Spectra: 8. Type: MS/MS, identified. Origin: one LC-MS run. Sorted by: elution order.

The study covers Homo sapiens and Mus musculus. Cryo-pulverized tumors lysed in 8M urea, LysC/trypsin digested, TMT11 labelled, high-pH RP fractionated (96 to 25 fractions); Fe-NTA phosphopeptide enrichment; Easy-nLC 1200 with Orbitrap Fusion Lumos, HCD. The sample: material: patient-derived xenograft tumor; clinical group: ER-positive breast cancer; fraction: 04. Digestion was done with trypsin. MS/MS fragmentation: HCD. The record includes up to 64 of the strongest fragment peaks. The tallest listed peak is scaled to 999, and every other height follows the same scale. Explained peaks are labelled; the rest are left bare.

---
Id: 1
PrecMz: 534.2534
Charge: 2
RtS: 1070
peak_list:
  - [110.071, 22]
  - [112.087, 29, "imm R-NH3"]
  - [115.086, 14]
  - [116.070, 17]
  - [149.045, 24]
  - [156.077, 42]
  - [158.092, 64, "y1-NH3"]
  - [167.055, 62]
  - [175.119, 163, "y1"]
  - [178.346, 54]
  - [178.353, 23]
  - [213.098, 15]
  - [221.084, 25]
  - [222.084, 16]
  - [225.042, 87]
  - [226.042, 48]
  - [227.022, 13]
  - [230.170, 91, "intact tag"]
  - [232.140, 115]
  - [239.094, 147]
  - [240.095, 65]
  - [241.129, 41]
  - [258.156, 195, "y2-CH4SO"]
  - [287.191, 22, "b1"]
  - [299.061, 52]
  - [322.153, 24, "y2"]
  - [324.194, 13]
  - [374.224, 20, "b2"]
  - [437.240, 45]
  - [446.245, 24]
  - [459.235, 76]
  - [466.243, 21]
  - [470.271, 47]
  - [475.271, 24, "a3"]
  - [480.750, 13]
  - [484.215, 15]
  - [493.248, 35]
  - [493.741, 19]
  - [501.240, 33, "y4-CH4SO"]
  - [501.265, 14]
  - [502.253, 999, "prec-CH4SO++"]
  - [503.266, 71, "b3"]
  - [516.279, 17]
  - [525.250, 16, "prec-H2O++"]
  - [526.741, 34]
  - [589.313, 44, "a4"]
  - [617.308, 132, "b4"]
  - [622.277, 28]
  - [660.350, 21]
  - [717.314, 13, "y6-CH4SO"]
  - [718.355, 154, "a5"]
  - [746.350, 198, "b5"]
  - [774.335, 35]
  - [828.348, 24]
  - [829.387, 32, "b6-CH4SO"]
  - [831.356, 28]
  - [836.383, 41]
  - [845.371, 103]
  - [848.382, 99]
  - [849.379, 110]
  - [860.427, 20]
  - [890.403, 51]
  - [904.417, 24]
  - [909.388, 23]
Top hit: [TMT6plex]-GSENEM[Oxidation]R, confident, 99%
Elemental formula: C38[13C]4H71N12[15N]O17S | Bonds covered: 6 of 6 | Observed mass: 1066.492 Da

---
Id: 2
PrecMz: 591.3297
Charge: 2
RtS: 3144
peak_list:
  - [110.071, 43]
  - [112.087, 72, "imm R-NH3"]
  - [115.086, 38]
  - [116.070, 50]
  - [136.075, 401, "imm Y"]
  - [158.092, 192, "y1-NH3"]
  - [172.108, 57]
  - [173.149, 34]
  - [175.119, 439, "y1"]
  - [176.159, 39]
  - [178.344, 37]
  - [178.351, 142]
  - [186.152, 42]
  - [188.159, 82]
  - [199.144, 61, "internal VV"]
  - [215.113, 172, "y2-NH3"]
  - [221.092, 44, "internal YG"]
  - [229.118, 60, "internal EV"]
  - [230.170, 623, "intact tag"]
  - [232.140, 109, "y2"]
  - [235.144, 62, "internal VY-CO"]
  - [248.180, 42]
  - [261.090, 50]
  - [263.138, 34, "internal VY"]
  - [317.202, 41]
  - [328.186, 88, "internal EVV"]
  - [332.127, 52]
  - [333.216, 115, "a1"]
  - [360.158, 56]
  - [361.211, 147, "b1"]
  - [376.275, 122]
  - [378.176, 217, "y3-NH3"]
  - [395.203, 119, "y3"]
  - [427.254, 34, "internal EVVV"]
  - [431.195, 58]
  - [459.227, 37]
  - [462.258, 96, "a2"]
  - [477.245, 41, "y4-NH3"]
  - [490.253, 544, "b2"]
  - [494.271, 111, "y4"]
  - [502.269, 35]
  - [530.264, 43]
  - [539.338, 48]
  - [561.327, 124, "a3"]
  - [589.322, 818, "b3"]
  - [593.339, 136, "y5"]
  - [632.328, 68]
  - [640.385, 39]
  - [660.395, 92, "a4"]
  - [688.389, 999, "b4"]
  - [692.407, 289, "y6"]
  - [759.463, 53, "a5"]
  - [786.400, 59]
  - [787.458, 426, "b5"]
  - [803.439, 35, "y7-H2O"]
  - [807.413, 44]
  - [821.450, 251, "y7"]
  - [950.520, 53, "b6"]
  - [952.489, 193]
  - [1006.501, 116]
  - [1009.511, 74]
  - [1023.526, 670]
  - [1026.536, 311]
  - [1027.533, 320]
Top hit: [TMT6plex]-MEVVVYGR, confident, 99%
Elemental formula: C50[13C]4H89N12[15N]O14S | Bonds covered: 7 of 7 | Observed mass: 1180.645 Da

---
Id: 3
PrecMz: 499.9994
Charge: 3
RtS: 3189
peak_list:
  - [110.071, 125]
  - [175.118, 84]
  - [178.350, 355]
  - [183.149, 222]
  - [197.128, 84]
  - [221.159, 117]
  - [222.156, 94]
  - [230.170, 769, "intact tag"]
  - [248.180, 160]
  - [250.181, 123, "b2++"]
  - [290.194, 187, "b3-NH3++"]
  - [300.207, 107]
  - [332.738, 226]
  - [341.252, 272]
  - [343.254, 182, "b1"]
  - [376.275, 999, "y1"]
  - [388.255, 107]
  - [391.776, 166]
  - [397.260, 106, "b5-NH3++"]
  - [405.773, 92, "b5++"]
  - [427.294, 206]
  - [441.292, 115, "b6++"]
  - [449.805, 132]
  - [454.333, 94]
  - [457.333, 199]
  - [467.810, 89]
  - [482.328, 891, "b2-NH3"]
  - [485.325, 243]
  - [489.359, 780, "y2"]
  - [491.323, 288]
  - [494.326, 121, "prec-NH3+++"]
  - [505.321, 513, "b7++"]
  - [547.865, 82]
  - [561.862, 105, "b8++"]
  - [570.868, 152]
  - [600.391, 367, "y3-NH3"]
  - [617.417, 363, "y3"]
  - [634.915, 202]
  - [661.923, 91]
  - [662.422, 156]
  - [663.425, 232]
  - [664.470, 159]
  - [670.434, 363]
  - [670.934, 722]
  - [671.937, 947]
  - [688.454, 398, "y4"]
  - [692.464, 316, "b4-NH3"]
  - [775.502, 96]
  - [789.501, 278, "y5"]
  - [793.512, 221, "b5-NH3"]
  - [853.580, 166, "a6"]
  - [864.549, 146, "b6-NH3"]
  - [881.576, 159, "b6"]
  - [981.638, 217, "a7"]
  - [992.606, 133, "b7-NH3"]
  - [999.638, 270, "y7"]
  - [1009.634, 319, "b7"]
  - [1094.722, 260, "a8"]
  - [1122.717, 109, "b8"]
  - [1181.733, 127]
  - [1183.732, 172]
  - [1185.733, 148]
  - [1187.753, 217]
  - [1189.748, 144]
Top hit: [TMT6plex]-LRPITAQLK[TMT6plex], confident, 99%
Elemental formula: C63[13C]8H126N16[15N]2O16 | Bonds covered: 7 of 8 | Observed mass: 1496.976 Da

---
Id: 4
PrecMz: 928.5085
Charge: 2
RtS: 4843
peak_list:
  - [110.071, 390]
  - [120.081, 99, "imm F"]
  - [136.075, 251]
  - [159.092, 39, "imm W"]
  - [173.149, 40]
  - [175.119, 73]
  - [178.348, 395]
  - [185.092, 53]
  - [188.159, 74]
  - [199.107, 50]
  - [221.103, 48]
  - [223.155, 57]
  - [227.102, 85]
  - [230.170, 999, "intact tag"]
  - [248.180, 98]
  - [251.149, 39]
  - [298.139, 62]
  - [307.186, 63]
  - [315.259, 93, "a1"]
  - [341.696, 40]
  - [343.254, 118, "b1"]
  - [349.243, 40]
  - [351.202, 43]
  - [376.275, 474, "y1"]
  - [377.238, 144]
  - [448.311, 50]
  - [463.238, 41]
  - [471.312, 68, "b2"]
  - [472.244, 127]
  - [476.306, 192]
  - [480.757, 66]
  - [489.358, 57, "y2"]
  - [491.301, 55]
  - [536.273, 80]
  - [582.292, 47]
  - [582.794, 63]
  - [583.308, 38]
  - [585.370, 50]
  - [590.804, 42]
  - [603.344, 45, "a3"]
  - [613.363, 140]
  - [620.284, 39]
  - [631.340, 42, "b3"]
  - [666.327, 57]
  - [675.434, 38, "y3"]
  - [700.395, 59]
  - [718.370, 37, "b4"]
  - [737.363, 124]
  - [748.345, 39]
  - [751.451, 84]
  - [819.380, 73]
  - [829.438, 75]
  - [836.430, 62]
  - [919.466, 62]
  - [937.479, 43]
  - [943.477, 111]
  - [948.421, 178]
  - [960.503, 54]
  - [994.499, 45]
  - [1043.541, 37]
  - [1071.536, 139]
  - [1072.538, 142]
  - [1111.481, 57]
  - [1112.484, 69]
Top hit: [TMT6plex]-LQC[Carbamidomethyl]SFQTSWLK[TMT6plex], confident, 99%
Elemental formula: C79[13C]8H136N18[15N]2O22S | Bonds covered: 7 of 10 | Observed mass: 1855.002 Da

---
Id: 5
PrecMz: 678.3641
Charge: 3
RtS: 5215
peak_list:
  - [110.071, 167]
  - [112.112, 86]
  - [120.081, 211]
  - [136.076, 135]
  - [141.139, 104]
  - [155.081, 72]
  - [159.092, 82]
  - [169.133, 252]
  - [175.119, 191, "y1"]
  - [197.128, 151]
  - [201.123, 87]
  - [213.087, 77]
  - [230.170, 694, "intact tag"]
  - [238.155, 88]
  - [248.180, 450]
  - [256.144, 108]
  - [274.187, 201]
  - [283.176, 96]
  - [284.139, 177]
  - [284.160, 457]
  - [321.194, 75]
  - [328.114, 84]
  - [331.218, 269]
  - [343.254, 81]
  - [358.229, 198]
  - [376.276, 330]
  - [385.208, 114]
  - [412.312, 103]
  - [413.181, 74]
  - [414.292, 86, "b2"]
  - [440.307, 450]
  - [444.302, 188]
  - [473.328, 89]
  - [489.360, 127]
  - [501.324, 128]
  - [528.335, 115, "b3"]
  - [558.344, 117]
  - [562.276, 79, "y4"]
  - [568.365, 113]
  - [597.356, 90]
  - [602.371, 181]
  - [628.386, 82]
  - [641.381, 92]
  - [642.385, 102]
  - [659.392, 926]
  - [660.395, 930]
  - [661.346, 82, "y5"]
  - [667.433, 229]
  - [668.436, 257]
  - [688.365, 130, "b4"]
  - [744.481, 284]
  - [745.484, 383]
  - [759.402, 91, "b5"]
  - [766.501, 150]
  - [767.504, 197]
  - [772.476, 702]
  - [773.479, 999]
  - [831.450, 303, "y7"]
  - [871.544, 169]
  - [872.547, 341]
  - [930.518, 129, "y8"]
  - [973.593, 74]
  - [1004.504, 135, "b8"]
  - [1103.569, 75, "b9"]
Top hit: [TMT6plex]-AINC[Carbamidomethyl]ATSGVVGLVNC[Carbamidomethyl]LR, fairly confident, 90%
Elemental formula: C82[13C]4H150N25[15N]O26S2 | Bonds covered: 10 of 16 | Observed mass: 2032.070 Da

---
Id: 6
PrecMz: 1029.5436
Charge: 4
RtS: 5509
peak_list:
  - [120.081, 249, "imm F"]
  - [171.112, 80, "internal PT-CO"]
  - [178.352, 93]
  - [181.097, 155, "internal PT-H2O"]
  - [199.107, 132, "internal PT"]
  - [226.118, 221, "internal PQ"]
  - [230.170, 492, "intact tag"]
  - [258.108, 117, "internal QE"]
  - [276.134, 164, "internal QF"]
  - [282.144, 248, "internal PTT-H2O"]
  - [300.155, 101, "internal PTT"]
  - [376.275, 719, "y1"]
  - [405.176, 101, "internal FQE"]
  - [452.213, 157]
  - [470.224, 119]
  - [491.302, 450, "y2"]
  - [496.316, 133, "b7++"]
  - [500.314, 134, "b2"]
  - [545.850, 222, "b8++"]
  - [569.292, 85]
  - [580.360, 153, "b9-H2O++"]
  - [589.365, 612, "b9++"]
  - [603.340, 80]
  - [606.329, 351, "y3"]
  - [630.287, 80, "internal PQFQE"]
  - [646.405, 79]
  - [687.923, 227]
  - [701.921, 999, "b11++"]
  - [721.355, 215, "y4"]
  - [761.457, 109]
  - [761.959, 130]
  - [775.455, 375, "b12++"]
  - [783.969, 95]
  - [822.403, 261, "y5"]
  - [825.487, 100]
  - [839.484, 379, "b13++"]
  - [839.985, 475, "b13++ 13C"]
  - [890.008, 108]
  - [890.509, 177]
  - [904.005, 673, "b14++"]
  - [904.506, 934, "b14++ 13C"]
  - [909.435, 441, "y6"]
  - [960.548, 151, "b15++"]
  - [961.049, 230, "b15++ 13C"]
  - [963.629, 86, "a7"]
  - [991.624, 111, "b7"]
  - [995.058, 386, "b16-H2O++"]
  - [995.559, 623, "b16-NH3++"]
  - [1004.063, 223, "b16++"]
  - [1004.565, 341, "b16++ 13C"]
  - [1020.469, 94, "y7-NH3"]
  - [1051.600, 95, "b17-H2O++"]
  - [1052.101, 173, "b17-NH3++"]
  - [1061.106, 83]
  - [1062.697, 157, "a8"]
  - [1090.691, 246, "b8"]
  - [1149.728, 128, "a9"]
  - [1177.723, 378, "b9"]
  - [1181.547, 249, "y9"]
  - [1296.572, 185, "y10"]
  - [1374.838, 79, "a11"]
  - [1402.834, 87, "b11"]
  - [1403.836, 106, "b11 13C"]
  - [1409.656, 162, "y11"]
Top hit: [TMT6plex]-NRPPIAIVSPQFQEISLPTTSTVIDGSQSTDDDK[TMT6plex], confident, 99%
Elemental formula: C173[13C]8H294N44[15N]2O62 | Bonds covered: 19 of 33 | Observed mass: 4114.145 Da

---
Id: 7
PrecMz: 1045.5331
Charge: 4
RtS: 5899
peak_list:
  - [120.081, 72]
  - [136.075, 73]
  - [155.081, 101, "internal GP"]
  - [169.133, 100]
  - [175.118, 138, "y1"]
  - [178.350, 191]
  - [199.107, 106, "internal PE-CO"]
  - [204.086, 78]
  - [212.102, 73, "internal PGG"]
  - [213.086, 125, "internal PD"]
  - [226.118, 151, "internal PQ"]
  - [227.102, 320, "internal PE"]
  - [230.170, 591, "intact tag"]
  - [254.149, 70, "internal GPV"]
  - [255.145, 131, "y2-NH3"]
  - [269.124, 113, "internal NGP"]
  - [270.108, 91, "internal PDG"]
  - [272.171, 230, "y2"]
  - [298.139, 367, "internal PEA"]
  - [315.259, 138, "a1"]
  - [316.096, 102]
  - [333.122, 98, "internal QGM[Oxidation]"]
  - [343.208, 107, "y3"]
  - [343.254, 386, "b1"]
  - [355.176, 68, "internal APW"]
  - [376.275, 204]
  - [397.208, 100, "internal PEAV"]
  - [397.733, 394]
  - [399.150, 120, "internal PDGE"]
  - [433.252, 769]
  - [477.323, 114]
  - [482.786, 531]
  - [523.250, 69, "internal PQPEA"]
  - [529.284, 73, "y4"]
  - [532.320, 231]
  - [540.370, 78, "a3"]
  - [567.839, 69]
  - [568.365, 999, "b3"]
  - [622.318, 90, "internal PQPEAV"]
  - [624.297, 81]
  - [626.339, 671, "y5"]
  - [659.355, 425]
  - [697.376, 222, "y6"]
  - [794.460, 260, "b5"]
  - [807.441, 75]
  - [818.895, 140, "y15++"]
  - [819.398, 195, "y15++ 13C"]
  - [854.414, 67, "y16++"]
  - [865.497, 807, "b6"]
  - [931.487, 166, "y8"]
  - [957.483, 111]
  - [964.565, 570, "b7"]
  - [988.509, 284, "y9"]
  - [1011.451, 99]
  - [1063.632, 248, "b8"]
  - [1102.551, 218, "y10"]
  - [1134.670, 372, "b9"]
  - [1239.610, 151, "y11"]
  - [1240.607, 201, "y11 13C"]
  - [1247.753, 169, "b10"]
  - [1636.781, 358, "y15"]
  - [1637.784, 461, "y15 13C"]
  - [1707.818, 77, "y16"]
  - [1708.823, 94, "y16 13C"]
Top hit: [TMT6plex]-LPQPEAVVALLQGM[Oxidation]QPDGEGPVAPGGWHNGPHAPWAPR, confident, 99%
Elemental formula: C186[13C]4H285N52[15N]O52S | Bonds covered: 20 of 37 | Observed mass: 4178.103 Da

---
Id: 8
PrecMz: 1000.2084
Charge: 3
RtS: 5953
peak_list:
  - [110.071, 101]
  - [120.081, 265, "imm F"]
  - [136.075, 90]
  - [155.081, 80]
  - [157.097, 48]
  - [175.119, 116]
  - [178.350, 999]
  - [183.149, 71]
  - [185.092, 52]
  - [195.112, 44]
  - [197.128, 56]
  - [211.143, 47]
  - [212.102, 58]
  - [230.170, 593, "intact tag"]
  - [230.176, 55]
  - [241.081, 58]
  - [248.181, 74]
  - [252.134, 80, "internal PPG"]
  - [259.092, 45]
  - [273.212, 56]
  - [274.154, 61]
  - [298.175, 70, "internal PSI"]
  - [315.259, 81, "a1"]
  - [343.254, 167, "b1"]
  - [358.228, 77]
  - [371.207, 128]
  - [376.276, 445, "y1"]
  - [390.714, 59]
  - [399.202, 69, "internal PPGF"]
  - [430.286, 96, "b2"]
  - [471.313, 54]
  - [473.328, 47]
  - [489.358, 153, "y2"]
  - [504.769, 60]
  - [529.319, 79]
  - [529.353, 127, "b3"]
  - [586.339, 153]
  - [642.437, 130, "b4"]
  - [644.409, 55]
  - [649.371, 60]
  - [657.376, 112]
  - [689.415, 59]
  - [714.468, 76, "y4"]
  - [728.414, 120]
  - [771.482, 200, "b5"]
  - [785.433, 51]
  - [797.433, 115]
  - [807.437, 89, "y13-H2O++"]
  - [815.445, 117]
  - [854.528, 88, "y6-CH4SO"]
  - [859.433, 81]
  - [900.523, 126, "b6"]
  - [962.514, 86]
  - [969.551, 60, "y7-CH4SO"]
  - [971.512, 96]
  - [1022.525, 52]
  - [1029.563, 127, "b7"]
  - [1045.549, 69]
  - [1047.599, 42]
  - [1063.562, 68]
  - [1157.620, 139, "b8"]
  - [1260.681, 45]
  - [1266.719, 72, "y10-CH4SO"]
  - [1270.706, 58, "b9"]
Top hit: [TMT6plex]-LSVLEEEQLPPGFPSIDM[Oxidation]GPQLK[TMT6plex], confident, 99%
Elemental formula: C130[13C]8H222N28[15N]2O41S | Bonds covered: 12 of 22 | Observed mass: 2997.603 Da